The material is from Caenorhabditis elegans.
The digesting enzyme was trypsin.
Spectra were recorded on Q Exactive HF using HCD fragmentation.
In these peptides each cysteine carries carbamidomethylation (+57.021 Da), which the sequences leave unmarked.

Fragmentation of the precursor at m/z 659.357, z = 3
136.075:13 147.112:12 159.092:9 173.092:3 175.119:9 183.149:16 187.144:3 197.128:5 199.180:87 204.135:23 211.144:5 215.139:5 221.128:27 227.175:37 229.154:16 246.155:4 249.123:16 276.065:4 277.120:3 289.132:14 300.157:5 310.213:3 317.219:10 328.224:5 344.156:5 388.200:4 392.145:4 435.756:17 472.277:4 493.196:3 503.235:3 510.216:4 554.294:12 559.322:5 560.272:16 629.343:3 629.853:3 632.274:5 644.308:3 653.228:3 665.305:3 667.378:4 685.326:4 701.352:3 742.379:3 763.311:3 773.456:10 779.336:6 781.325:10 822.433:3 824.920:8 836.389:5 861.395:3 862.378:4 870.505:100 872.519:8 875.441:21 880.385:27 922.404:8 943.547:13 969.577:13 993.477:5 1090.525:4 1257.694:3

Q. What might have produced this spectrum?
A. ILTFEDCKVPITNQIGK (confident)

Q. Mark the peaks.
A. y8 at 870.505, a2 at 199.180, b2 at 227.175, internal TF-CO at 221.128, y2 at 204.135, y15(2+) at 875.441, y8(2+) at 435.756, internal PI-CO at 183.149, internal TF at 249.123, internal CK at 289.132, y9 at 969.577, internal PITNQ at 554.294, y1 at 147.112, y7 at 773.456, y3 at 317.219, y14(2+) at 824.920, b3 at 328.224, y5 at 559.322, internal LT at 215.139, internal PI at 211.144, internal VP at 197.128, internal TNQ at 344.156, internal DC at 276.065, internal FED at 392.145, internal CKV at 388.200, internal PITNQI at 667.378, y11(2+) at 629.343, internal TFED at 493.196, internal LT-CO at 187.144, y13-H2O(2+) at 742.379, b7-H2O at 861.395, y11 at 1257.694, b3-H2O at 310.213, internal FE at 277.120, b6-H2O at 701.352

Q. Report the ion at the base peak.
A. m/z: 870.505 | Ion: y8 | Description: the last 8 residues (PITNQIGK), charge 1+